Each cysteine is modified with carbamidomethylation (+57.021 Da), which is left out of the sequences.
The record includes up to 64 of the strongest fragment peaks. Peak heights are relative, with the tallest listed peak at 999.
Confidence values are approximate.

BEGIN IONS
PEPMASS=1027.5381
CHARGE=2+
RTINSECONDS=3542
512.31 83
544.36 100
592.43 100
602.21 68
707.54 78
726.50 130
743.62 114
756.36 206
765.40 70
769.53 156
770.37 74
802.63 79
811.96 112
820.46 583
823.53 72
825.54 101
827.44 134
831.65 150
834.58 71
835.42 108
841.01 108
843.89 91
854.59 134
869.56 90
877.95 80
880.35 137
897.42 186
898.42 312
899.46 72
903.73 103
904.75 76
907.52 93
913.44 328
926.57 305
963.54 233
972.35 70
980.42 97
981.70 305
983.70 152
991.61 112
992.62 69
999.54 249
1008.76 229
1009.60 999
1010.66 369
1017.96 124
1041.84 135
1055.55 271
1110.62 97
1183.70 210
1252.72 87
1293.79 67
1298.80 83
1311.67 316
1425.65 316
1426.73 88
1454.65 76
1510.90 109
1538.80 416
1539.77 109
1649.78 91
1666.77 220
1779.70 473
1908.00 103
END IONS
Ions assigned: 743.62 y6, 999.54 y8, 1298.80 y11, 820.46 y14²⁺, 877.95 y15²⁺, 913.44 y16²⁺, 756.36 b7, 926.57 b9, 1055.55 b10, 1183.70 b11, 592.43 b11²⁺, 1311.67 b12, 1425.65 b13, 1538.80 b14, 1666.77 b15, 1908.00 b17, 726.50 y6-NH3, 854.59 y7-NH3, 981.70 y8-H2O, 1110.62 y9-H2O, 1293.79 b12-H2O, 1649.78 b15-NH3, 1539.77 b14+i
Interpretation: VEADRGQGLEQQNLQLQK
Confidence: very strong
Could also be: none found
Modified residues: none; Error: +3.1 ppm; Matched intensity: 44%; Cleavages seen: 12 of 17; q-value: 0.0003; Species: Canis lupus; Precursor neutral mass: 2053.062 Da; Stretches of unproven order: V1-E2, R5-Q7, G8-L9, L16-Q17

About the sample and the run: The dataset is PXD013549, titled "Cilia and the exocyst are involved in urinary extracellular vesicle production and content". Sample origin: Canis lupus familiaris. Recorded for this sample: strain: MDCK; material: extracellular vesicles from conditioned medium; medium: MEM with 5% exosome-depleted FBS; extract: ultracentrifugation pellet, tryptic digest. The proteins were cleaved with trypsin. Spectrometer: LTQ Orbitrap Elite. Fragment m/z values are accurate only to about 0.5.